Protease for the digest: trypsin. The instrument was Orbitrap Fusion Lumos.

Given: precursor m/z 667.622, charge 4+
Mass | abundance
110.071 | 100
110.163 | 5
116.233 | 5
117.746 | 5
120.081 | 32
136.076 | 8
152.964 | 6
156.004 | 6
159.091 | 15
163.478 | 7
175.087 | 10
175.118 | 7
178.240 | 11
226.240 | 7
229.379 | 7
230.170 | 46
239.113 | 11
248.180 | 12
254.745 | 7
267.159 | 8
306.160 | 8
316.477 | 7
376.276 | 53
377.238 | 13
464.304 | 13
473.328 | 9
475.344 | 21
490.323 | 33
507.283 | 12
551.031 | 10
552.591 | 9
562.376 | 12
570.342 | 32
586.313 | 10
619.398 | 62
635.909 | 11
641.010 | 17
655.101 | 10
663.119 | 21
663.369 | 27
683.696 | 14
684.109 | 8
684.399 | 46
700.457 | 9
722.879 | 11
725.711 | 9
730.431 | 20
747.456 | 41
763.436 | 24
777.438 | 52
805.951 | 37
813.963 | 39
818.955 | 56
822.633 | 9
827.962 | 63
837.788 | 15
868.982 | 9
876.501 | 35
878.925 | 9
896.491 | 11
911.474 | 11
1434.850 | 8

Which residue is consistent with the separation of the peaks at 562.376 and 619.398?
It works out to 57.022, which fits glycine (G) (residue mass 57.021).

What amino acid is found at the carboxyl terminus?
It is lysine (K).

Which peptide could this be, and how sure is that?
1. [TMT6plex]-FIPLARPDVEWTHEQGSVK[TMT6plex]	very high, 99%

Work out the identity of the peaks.
376.28	y1
475.34	y2
562.38	y3
619.40	y4
747.46	y5
876.50	y6
507.28	y7++
377.24	b1
490.32	b2
700.46	b4
464.30	b6++
570.34	b8++
684.40	b10++
777.44	b11++
827.96	b12++
896.49	b13++
641.01	b14+++
683.70	b15+++
730.43	y5-NH3
818.96	b12-H2O++
663.12	precursor-H2O++++
663.37	precursor-NH3++++
239.11	TH internal
110.07	Imm-H
120.08	Imm-F
159.09	Imm-W
230.17	whole tag

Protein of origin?
Deoxynucleoside triphosphate triphosphohydrolase SAMHD1 (SAMHD1, A0ABI8AJ15), residues 221 to 239.

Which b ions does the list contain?
b1, b2, b4, b6, b8, b10, b11, b12, b13, b14 and b15.

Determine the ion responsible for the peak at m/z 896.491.
The peak at m/z 896.491 belongs to b13++, i.e. the first 13 residues (FIPLARPDVEWTH), charge 2+.